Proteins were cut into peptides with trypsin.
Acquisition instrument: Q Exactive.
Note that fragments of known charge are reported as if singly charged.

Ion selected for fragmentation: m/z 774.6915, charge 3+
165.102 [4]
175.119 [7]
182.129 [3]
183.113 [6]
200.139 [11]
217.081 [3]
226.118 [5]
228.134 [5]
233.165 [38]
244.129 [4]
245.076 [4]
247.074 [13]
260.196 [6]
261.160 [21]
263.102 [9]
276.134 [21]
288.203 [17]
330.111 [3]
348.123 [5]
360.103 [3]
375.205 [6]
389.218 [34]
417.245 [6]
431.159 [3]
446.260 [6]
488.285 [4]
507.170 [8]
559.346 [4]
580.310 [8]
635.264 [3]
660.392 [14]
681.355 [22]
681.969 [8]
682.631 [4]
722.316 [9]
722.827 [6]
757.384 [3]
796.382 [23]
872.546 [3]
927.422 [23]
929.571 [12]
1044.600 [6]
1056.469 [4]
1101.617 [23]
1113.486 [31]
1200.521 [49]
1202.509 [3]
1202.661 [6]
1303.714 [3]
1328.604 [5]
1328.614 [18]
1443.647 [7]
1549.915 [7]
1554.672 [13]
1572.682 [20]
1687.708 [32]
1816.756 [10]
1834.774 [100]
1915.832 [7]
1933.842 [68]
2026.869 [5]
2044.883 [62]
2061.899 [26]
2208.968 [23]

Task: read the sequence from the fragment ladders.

The precursor m/z of 774.6915 at charge 3+ translates to a neutral mass of 2321.053 Da.

y-ion ladder, read starting at the C-terminus, from H2O plus a proton (19.018):
y1 175.119: +156.101 = R
y2 288.203: +113.084 = L/I
y3 417.245: +129.042 = E
y4 580.310: +163.065 = Y
y5 681.355: +101.045 = T
y6 796.382: +115.027 = D
y7 927.422: +131.040 = M
y8 1056.469: +129.047 = E
y9 1113.486: +57.017 = G
y10 1200.521: +87.035 = S
y11 1328.614: +128.093 = K
y12 1443.647: +115.033 = D
y13 1572.682: +129.035 = E
y14 1687.708: +115.026 = D
y15 1834.774: +147.066 = F
y16 1933.842: +99.068 = V
y17 2061.899: +128.057 = Q
y18 2208.968: +147.069 = F
Mass difference, last y ion to MH+: 113.09 = L/I

The b-ion series, read from the N-terminus, with a start of 1.007 (one proton):
b2 261.160: +260.153 = maybe F + L/I; order not shown
b3 389.218: +128.058 = Q
b4 488.285: +99.067 = V

Calculated mass 2321.052 Da; matched peptide IFQVFDEDKSGEMDTYELR. Note that the steps do not separate L from I.

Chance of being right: 99%
Assigned peaks: y1 (175.119), y2 (288.203), y3 (417.245), y4 (580.310), y5 (681.355), y6 (796.382), y7 (927.422), y8 (1056.469), y9 (1113.486), y10 (1200.521), y11 (1328.614), y12 (1443.647), y12 2+ (722.316), y13 (1572.682), y14 (1687.708), y15 (1834.774), y16 (1933.842), y17 (2061.899), y18 (2208.968), b2 (261.160), b3 (389.218), b4 (488.285), y13-H2O (1554.672), y15-H2O (1816.756), y16-H2O (1915.832), y17-NH3 (2044.883), a2 (233.165), internal QV-CO (200.139), internal DT (217.081), internal QV (228.134), internal DK (244.129), internal DE (245.076), internal MD (247.074), internal FD (263.102), internal FQ (276.134), internal MDT-H2O (330.111), internal MDT (348.123), internal DED (360.103), internal FQV (375.205), internal FDED (507.170)